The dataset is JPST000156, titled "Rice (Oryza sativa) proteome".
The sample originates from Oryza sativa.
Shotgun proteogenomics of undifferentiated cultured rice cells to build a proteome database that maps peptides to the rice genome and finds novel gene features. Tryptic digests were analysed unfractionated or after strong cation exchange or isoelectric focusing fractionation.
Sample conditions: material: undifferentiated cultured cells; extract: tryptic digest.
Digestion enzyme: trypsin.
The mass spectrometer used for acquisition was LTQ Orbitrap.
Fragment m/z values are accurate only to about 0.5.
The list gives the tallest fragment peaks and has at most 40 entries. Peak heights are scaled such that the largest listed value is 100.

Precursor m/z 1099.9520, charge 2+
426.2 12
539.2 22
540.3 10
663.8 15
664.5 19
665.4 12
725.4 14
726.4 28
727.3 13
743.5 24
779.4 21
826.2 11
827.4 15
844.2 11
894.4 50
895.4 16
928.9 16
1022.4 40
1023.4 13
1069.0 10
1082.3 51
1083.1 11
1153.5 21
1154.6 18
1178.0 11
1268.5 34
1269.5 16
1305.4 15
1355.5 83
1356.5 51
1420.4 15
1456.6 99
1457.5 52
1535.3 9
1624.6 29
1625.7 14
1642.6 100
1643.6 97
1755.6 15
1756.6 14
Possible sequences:
1. DNLTLWTSDMQDDGGDEMR	very strong
Calculated monoisotopic mass: 2197.8892 Da | Precursor error: +0.1 ppm | Intensity explained: 89% | Backbone bonds with an ion: 11 of 18 | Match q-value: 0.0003 | Observed mass: 2197.889 Da
Fragment annotation: 426.2 = b4-H2O, 539.2 = b5-H2O, 664.5 = y6, 725.4 = b6-H2O, 726.4 = b6-NH3, 727.3 = b6-NH3 isotope, 743.5 = b6, 779.4 = y7, 826.2 = b7-H2O, 827.4 = b7-NH3, 844.2 = b7, 894.4 = y8, 895.4 = y8 isotope, 928.9 = y16 2+, 1022.4 = y9, 1023.4 = y9 isotope, 1153.5 = y10, 1154.6 = y10 isotope, 1268.5 = y11, 1269.5 = y11 isotope, 1305.4 = b11, 1355.5 = y12, 1356.5 = y12 isotope, 1420.4 = b12, 1456.6 = y13, 1457.5 = y13 isotope, 1624.6 = y14-H2O, 1625.7 = y14-H2O isotope, 1642.6 = y14, 1643.6 = y14 isotope, 1755.6 = y15, 1756.6 = y15 isotope